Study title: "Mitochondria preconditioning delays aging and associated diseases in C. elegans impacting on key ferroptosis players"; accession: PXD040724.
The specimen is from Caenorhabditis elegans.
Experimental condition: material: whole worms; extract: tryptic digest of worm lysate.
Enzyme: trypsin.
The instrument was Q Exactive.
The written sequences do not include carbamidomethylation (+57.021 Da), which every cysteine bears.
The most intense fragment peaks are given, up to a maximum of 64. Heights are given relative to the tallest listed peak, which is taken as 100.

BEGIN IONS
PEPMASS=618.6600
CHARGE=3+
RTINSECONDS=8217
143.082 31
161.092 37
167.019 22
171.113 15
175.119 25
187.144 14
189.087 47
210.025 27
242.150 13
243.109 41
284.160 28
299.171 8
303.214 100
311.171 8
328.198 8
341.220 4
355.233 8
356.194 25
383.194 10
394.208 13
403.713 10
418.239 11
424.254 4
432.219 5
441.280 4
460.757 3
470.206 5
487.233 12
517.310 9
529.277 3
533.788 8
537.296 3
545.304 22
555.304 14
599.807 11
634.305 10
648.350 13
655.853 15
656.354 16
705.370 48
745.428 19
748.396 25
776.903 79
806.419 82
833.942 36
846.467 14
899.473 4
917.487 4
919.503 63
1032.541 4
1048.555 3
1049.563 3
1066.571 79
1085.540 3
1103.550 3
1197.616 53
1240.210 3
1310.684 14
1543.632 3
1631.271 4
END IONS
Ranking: {"STIGGQLMFLTGMVDKR": "near certain, 99%"}
Molecular formula: C80H136N22O24S2
Theoretical neutral mass: 1852.9539 Da
Explained intensity: 71%
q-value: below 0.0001
Source protein: Tr-type G domain-containing protein (erfa-3, O45622)
Order not fixed by the main ion series: S1-T2, G5-Q6
Assignments: a2 = 161.092, int. IG = 171.113, y1 = 175.119, b2 = 189.087, int. GGQ = 243.109, b3-H2O = 284.160, int. GQL = 299.171, y2 = 303.214, int. IGGQ = 356.194, y7++ = 403.713, y3 = 418.239, y4 = 517.310, y9++ = 533.788, y5 = 648.350, y11++ = 655.853, y11++ 13C = 656.354, y6 = 705.370, y13++ = 748.396, y14++ = 776.903, y7 = 806.419, y8 = 919.503, b10 = 1048.555, b10 13C = 1049.563, y9 = 1066.571, y10 = 1197.616, y11 = 1310.684
Likely co-fragmented peptide: QLLEAPVADATSILQER (3+, m/z 618.67): b2 = 242.150, b3 = 355.233, y3 = 432.219, y4 = 545.304, y7 = 846.467